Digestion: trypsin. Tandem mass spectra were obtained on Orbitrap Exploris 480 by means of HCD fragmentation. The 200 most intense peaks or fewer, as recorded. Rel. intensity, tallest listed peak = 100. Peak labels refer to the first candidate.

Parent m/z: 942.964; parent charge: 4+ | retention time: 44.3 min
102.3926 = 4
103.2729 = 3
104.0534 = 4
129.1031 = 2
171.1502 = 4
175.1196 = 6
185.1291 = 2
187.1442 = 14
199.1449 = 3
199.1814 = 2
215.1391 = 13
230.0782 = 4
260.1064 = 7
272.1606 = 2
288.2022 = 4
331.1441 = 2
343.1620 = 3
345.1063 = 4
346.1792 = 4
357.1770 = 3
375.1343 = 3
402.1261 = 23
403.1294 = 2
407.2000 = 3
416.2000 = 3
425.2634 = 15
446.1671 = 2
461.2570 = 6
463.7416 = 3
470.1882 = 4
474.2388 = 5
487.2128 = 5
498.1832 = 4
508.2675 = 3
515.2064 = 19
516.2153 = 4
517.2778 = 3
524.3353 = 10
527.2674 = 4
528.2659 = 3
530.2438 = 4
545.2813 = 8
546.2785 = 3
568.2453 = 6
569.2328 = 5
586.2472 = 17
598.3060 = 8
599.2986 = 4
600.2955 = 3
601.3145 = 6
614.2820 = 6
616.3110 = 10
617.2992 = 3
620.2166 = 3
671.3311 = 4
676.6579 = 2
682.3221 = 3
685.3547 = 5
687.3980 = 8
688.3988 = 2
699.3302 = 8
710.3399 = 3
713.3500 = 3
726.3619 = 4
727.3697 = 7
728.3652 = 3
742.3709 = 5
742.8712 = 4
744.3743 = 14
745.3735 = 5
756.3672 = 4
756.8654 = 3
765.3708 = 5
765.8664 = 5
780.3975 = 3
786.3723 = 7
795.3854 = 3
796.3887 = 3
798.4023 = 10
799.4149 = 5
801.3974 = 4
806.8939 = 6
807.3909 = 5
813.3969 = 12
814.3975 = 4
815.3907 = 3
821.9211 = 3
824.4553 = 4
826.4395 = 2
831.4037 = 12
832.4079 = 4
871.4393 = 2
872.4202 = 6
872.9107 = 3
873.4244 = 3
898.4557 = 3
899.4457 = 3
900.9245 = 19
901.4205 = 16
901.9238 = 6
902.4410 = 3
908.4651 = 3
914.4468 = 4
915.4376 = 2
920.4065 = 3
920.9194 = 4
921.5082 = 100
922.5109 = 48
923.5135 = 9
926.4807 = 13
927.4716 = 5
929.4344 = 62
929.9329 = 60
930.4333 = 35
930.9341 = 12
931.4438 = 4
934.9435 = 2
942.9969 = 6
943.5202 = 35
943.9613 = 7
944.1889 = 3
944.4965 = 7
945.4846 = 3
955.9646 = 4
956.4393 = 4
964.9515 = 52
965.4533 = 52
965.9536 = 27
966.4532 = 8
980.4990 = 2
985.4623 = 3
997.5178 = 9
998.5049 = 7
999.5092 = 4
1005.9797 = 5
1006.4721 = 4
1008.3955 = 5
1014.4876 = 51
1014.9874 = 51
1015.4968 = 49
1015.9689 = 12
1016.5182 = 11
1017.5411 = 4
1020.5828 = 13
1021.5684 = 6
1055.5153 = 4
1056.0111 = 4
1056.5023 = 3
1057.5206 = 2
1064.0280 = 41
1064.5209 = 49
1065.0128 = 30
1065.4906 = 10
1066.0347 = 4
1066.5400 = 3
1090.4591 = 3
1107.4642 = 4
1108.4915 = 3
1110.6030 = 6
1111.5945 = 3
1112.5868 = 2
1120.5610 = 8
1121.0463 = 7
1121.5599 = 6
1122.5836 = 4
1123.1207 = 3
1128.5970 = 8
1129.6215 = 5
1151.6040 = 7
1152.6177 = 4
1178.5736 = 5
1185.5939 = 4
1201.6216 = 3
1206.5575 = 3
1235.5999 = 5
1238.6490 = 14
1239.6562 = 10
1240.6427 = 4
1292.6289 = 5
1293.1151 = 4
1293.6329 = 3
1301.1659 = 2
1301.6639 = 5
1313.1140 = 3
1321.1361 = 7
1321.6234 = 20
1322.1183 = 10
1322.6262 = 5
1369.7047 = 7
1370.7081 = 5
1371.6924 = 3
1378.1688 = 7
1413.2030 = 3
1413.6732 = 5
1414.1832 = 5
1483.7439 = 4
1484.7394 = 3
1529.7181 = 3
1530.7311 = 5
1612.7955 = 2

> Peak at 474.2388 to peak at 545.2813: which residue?
A gap of 71.0425 fits alanine (A), residue mass 71.0371.

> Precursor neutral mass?
In daltons, 3767.827, from (m/z − 1.00728) × 4.

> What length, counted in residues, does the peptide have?
It contains 35 residues.

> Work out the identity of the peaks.
175.1196 → y1 +R
288.2022 → y2 +L
425.2634 → y3 +H
524.3353 → y4 +V
687.3980 → y5 +Y
824.4553 → y6 +H
921.5082 → y7 +P
461.2570 → y7++
1020.5828 → y8 +V
1151.6040 → y9 +M
1238.6490 → y10 +S
1369.7047 → y11 +M
685.3547 → y11++
1483.7439 → y12 +N
742.3709 → y12++
1612.7955 → y13 +E
806.8939 → y13++
872.4202 → y14++ +M
900.9245 → y15++ +G
929.4344 → y16++ +G
964.9515 → y17++ +A
1014.4876 → y18++ +V
676.6579 → y18+++
1064.0280 → y19++ +V
1120.5610 → y20++ +I
1292.6289 → y23++ +DND
1321.1361 → y24++ +G
1413.2030 → y26++ +AL
1185.5939 → y33+++
215.1391 → b2 +TI
346.1792 → b3 +M
474.2388 → b4 +Q
545.2813 → b5 +A
616.3110 → b6 +A
744.3743 → b7 +Q
831.4037 → b8 +S
1128.5970 → b11 +IAL
1529.7181 → b15
920.9194 → y16-NH3++
955.9646 → y17-H2O++
956.4393 → y17-NH3++
1005.9797 → y18-NH3++
1055.5153 → y19-NH3++
527.2674 → b5-H2O
598.3060 → b6-H2O
599.2986 → b6-NH3
726.3619 → b7-H2O
813.3969 → b8-H2O
926.4807 → b9-H2O
927.4716 → b9-NH3
997.5178 → b10-H2O
998.5049 → b10-NH3
1110.6030 → b11-H2O
187.1442 → a2
171.1502 → internal VV-CO
185.1291 → internal IA
199.1449 → internal VV
230.0782 → internal DN
260.1064 → internal MQ
272.1606 → internal SIA
331.1441 → internal MQA
343.1620 → internal NDI
345.1063 → internal DND
357.1770 → internal ALGD
375.1343 → internal MEN
402.1261 → internal GDND
104.0534 → M immonium
403.1294 → internal GDND isotope
528.2659 → b5-H2O isotope
688.3988 → y5 isotope
742.8712 → y12++ isotope
745.3735 → b7 isotope
807.3909 → y13++ isotope
814.3975 → b8-H2O isotope
832.4079 → b8 isotope
901.4205 → y15++ isotope
901.9238 → y15++ 2nd isotope
922.5109 → y7 isotope
923.5135 → y7 2nd isotope
929.9329 → y16++ isotope
930.4333 → y16++ 2nd isotope
930.9341 → y16++ 3rd isotope
965.4533 → y17++ isotope
965.9536 → y17++ 2nd isotope
966.4532 → y17++ 3rd isotope
999.5092 → b10-NH3 isotope
1014.9874 → y18++ isotope
1015.4968 → y18++ 2nd isotope
1056.0111 → y19-NH3++ isotope
1064.5209 → y19++ isotope
1239.6562 → y10 isotope
1370.7081 → y11 isotope
1484.7394 → y12 isotope
1530.7311 → b15 isotope

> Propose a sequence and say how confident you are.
{"TIMQAAQSIALGDNDIVVAGGMENMSMVPHYVHLR": 0.99}

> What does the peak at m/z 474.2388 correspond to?
The m/z 474.2388 peak is b4, meaning the first 4 residues (TIMQ), charge 1+.